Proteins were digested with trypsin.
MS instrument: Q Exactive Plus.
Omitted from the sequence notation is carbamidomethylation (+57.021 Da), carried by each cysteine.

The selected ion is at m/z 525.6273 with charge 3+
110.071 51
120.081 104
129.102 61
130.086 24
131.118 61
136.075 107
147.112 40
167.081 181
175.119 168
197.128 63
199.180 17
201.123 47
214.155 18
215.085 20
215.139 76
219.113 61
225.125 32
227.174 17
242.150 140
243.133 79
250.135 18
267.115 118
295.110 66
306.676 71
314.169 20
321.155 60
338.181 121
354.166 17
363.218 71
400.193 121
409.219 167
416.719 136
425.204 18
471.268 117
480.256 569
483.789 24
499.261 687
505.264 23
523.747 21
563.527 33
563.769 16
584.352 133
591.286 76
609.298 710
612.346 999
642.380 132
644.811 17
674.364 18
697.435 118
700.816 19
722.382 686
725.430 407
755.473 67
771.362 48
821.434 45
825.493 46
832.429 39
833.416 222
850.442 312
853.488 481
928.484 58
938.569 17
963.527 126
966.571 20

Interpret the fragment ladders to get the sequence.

Since the precursor at m/z 525.6273 has charge 3+, its neutral mass is 1573.860 Da.

From the C-terminus, the y series, with water plus one proton (19.018) as its origin:
y1 175.119: +156.101 = R
y2 338.181: +163.062 = Y
y3 409.219: +71.038 = A
y4 480.256: +71.037 = A
y5 609.298: +129.042 = E
y6 722.382: +113.084 = L/I
y7 850.442: +128.060 = Q
y8 963.527: +113.085 = L/I
Difference between MH+ and the last y ion: 611.34 = unidentified residues

b ions in order from the N-terminus, measured from a proton (1.007):
b? 400.193: +399.186 = unidentified residues
b? 499.261: +99.068 = V
b? 612.346: +113.085 = L/I
b? 725.430: +113.084 = L/I
b? 853.488: +128.058 = Q
b? 966.571: +113.083 = L/I

These steps get as far as [gap 399.186]VLLQLEAAYR, leaving the gaps open. L is written for L/I.

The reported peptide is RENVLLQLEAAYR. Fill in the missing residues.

399.186: REN, 399.187 by calculation
Calculated mass 1573.858 Da; observed 1573.860 Da.

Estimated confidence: 99%
Annotated peaks: 612.346 = b5+, 609.298 = y5+, 499.261 = b4+, 722.382 = y6+, 480.256 = y4+, 853.488 = b7+, 725.430 = b6+, 850.442 = y7+, 833.416 = y7-NH3+, 175.119 = y1+, 409.219 = y3+, 242.150 = int LQ, 416.719 = y7-H2O++, 584.352 = a5+, 963.527 = y8+, 338.181 = y2+, 400.193 = b3+, 697.435 = a6+, 471.268 = a4+, 136.075 = Imm-Y, 243.133 = int LE, 215.139 = int LE-CO, 591.286 = y5-H2O+, 306.676 = b5++, 363.218 = b6++, 321.155 = y2-NH3+, 825.493 = a7+, 832.429 = y7-H2O+, 225.125 = int LE-H2O, 483.789 = b8++, 314.169 = int LEA, 966.571 = b8+, 214.155 = int LQ-CO, 250.135 = b4++, 227.174 = int LL, 199.180 = int LL-CO